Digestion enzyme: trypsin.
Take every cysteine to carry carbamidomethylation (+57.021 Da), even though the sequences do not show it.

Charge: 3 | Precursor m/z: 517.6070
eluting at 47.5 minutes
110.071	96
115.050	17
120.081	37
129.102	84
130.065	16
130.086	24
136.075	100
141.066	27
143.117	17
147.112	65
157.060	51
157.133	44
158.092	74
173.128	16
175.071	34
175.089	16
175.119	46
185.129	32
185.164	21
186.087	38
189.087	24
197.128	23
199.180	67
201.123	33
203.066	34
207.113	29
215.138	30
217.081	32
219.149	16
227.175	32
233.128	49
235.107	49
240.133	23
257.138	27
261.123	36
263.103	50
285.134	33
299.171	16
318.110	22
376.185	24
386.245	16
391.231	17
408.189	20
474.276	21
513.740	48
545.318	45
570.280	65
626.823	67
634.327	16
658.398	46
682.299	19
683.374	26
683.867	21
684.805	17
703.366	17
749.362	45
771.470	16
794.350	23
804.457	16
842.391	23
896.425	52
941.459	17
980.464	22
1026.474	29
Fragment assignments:
147.112  y1 +K
682.299  y5
1026.474  y8 +SEK
513.740  y8++
570.280  y9++ +L
626.823  y10++ +L
186.087  b2 +NA
299.171  b3 +L
129.102  y1-H2O
130.086  y1-NH3
158.092  a2
136.075  immonium Y
Proposed peptide: NALLLSEKEENYK (0.50); else NALILSEKEENYK (0.50)
The I/L forms fit the peaks equally well.